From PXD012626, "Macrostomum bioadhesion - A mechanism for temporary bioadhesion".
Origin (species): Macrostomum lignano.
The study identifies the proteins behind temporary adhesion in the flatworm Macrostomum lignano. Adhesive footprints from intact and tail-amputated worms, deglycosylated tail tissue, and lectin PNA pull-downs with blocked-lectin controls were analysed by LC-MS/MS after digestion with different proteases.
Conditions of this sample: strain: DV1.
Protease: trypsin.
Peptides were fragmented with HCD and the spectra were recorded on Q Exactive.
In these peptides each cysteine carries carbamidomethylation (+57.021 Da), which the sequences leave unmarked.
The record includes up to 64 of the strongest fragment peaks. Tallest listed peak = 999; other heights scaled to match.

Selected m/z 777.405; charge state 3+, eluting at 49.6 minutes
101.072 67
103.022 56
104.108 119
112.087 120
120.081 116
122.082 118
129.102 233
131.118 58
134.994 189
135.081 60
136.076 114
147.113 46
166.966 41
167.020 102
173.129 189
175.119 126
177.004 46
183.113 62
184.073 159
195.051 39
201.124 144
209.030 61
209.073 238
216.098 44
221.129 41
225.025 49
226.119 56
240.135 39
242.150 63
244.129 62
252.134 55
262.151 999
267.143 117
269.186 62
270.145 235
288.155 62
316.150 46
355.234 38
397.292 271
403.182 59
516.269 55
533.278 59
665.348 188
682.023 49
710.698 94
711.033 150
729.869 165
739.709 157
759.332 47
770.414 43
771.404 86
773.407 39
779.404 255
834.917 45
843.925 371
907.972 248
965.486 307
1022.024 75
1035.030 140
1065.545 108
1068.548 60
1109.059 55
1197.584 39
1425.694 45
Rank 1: LSSLDKEVEGLQQALADRDSR
Assignment confidence: confident, 99%
Formula: C96H164N30O37
Observed mass: 2329.193 Da
Order not shown by the fragments: G10-D17, R18-D19
Assigned peaks: y1 +R (175.119); y2 +S (262.151); y4 +RD (533.278); y4++ (267.143); y12++ (665.348); y13++ +E (729.869); y14++ +V (779.404); y15++ +E (843.925); y16++ +K (907.972); y17++ +D (965.486); y18++ +L (1022.024); y19++ +S (1065.545); y19+++ (710.698); y20++ +S (1109.059); y20+++ (739.709); b2 +LS (201.124); b3 +S (288.155); b5 +LD (516.269); b7 +KE (773.407); b19++ (1035.030); y15-H2O++ (834.917); b2-H2O (183.113); b3-H2O (270.145); a2 (173.129); prec-H2O+++ (771.404); internal LQ (242.150); internal DK (244.129); internal SLD (316.150); internal SSLD (403.182); imm Q (101.072); imm R-NH3 (112.087); y19+++ iso1 (711.033)